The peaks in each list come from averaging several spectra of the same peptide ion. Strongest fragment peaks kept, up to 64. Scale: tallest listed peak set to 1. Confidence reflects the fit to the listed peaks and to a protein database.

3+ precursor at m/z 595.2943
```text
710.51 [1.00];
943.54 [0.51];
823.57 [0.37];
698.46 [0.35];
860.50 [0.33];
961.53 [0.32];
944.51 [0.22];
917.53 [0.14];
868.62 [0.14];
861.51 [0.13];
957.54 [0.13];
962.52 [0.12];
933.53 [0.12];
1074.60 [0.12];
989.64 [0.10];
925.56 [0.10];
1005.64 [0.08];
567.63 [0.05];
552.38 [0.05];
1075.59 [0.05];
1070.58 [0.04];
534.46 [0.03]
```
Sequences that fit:
- ARPEAGDYTIFMGLDK (60%)
Labelled peaks:
710.51 y6
823.57 y7 +I
860.50 b8
961.53 b9 +T
1074.60 b10 +I
1070.58 y9-NH3
943.54 b9-H2O
933.53 a9
861.51 b8 13C
944.51 b9-H2O 13C
962.52 b9 13C
1075.59 b10 13C

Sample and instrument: The sample was prepared from Zea mays. The fragmentation method was HCD. Expect fragment mass errors of up to 0.5 m/z.